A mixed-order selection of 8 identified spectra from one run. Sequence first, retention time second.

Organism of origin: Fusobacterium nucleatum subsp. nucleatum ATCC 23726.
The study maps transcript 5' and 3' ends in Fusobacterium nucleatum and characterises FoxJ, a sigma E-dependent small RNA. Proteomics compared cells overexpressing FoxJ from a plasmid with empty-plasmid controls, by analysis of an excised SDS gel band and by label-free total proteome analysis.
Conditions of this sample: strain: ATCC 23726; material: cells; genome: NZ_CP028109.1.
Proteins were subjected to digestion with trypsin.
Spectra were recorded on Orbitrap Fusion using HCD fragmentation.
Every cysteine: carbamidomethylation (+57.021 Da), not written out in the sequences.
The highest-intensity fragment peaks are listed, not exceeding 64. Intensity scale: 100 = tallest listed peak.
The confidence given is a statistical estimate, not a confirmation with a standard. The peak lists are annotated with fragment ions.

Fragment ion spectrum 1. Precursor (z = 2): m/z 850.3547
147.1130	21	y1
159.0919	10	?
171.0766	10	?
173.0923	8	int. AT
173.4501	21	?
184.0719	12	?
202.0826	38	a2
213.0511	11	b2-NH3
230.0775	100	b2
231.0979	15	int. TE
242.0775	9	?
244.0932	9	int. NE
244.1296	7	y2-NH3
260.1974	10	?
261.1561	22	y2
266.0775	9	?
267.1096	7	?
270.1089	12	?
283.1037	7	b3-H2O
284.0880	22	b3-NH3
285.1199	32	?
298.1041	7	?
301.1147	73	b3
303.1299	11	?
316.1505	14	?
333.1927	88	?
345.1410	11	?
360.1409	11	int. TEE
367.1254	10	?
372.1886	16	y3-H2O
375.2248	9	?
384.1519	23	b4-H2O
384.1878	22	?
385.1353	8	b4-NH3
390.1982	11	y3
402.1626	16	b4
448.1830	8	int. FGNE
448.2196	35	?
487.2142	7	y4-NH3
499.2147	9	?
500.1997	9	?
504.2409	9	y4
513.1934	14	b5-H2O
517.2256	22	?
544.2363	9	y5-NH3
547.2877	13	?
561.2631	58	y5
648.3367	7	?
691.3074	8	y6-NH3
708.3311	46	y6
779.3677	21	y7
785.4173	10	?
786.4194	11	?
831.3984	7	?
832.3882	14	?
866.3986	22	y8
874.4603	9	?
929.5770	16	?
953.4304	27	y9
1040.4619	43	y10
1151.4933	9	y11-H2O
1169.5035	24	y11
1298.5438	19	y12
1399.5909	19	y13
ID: NDATEESSSAFGNENK
ID confidence: very high
Recorded at 42.7 min

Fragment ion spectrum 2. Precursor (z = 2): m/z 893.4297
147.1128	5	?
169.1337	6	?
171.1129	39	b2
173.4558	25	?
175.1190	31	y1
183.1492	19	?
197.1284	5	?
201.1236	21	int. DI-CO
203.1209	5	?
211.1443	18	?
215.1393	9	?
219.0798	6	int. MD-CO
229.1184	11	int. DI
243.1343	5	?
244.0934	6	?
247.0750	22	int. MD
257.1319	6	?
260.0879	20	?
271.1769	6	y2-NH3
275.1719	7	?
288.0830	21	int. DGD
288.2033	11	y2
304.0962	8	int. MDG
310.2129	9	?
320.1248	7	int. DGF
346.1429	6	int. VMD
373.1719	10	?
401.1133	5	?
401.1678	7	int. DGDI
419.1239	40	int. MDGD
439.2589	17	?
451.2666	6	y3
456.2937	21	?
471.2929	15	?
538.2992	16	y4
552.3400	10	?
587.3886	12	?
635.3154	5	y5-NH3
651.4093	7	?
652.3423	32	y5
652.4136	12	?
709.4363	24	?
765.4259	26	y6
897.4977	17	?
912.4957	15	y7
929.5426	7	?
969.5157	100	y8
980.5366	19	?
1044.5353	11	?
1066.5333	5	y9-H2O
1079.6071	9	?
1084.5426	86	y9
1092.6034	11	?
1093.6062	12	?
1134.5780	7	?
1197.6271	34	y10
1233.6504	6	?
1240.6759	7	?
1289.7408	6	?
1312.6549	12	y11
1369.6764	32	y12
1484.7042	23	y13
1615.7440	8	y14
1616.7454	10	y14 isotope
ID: AVMDGDIDGFINSYLR
ID confidence: very high
Recorded at 120.0 min

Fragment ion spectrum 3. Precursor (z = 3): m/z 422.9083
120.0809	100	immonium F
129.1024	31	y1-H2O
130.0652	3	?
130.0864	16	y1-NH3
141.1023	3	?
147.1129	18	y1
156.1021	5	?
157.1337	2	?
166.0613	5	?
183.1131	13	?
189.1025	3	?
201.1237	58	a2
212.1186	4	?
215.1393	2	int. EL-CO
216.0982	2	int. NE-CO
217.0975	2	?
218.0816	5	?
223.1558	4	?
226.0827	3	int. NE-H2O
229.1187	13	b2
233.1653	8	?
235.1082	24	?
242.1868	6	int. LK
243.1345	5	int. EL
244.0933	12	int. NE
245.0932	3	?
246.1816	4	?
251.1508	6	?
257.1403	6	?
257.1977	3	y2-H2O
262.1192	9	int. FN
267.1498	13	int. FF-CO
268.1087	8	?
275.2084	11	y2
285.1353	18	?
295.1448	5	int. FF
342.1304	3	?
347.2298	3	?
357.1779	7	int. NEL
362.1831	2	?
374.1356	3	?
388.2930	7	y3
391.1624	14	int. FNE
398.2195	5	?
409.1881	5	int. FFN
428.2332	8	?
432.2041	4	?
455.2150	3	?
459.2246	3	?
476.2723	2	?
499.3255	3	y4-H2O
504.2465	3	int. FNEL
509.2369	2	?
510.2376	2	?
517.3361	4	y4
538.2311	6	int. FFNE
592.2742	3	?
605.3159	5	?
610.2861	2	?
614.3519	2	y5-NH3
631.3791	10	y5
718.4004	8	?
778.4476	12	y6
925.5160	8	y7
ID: LDIFFNELKK
ID confidence: very high
Recorded at 93.4 min

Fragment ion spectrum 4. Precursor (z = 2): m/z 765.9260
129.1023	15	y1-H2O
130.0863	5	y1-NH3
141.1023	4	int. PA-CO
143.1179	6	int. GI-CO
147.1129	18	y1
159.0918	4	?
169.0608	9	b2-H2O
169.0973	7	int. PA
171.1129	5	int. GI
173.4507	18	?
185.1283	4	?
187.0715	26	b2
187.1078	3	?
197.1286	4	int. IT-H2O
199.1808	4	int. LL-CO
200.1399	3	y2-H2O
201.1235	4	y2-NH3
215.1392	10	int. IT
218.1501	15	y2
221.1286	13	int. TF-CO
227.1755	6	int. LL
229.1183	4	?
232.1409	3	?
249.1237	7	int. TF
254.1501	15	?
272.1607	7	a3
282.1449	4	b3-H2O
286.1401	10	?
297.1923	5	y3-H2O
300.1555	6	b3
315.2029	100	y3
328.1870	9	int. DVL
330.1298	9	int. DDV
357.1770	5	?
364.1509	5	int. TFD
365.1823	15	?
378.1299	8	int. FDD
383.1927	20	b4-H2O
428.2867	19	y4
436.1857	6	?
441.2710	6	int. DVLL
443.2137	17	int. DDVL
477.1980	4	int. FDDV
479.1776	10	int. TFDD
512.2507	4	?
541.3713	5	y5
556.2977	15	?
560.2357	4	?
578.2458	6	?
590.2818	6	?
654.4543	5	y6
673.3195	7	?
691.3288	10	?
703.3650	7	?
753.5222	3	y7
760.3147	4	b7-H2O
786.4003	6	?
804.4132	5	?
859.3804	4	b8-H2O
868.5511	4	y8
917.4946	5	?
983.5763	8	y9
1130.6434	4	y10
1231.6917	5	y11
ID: EGITFDDVLLIPAK
ID confidence: very high
Recorded at 115.2 min

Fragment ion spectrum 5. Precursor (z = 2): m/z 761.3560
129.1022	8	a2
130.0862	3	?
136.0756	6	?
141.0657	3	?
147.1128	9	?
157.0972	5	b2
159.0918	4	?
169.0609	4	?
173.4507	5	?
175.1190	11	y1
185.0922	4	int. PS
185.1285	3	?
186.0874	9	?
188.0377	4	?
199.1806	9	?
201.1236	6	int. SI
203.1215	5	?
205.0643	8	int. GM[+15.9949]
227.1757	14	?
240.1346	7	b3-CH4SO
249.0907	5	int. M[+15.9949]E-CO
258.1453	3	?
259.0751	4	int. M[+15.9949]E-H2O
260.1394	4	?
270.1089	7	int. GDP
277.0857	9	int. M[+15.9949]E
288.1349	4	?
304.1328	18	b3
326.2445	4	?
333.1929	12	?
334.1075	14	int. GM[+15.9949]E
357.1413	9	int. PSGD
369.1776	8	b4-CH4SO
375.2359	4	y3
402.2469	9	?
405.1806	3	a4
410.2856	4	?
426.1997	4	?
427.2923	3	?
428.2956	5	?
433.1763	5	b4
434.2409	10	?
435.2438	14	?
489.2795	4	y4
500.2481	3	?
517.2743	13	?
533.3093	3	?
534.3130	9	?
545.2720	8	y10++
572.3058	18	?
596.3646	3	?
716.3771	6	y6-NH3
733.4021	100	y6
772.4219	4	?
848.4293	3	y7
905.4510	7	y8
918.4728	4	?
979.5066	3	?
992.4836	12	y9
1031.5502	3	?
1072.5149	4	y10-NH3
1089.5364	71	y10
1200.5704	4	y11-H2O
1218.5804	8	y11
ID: VGM[+15.9949]EPSGDPFNSIR
ID confidence: very high
Recorded at 73.4 min

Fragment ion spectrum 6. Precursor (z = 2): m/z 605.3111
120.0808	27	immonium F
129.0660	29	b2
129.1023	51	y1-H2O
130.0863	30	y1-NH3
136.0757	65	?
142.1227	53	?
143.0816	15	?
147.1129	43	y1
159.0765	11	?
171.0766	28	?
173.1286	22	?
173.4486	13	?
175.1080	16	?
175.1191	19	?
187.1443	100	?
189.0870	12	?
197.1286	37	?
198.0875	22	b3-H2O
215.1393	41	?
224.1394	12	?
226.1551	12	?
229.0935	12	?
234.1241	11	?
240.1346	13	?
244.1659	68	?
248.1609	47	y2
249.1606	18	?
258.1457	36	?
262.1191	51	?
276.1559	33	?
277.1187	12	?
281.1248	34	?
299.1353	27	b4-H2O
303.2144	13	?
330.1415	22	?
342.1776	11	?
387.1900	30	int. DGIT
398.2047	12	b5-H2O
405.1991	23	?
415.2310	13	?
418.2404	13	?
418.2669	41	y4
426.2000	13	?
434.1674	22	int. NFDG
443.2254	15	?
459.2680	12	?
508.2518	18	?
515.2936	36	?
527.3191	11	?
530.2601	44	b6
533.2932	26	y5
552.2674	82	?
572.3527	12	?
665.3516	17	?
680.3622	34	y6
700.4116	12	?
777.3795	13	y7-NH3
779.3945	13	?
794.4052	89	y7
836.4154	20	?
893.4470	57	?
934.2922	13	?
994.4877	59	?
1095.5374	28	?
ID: GASTVNFDGITK
ID confidence: very high
Likely also present: ITTGGNIFEEK, 2+, precursor 604.81. Ions: b2 215.1393, y2 276.1559, y3 405.1991, y4 552.2674, y5 665.3516, y6 779.3945, y7 836.4154, y9 994.4877, y10 1095.5374
Recorded at 66.3 min

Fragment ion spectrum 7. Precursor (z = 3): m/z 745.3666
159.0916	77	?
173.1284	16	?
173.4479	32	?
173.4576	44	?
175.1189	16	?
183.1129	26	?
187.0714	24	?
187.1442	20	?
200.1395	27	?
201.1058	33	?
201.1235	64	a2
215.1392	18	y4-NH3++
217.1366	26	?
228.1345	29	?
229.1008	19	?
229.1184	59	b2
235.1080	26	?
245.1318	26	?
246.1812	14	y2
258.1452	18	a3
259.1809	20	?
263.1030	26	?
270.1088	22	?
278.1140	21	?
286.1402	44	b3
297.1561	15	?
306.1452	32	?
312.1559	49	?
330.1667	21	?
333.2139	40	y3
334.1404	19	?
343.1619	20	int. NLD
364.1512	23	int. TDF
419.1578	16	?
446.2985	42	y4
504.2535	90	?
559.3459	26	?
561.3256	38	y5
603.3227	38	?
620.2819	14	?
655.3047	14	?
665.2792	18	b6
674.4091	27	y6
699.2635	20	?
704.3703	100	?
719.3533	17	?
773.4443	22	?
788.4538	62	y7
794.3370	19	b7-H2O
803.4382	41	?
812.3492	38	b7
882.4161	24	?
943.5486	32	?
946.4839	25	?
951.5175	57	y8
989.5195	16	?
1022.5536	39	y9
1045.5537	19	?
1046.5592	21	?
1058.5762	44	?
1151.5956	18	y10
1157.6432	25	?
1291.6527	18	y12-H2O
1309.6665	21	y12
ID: IDGYTDFIGTEAYNLDLSVK
ID confidence: very high
Recorded at 130.7 min

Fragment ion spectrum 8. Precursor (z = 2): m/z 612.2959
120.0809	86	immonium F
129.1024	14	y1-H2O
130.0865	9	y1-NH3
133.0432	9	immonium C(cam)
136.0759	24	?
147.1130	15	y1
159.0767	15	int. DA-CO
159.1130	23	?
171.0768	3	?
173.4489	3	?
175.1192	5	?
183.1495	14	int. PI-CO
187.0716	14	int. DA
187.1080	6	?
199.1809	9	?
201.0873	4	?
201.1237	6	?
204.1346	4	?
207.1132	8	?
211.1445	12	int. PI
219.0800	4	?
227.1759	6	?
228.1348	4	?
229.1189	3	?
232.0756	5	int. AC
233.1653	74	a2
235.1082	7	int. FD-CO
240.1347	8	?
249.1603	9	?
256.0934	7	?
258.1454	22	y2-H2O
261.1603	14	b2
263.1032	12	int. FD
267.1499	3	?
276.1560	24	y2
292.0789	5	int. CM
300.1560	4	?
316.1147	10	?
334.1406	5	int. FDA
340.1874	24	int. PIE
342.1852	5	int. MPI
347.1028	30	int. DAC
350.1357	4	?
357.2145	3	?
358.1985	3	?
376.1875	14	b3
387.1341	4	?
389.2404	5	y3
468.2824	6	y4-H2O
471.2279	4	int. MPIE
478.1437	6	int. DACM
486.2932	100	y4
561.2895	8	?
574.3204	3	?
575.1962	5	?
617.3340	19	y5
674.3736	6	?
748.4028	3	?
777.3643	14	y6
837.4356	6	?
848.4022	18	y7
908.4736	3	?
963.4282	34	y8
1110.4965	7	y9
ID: LFDACMPIEK
ID confidence: very high
Recorded at 79.5 min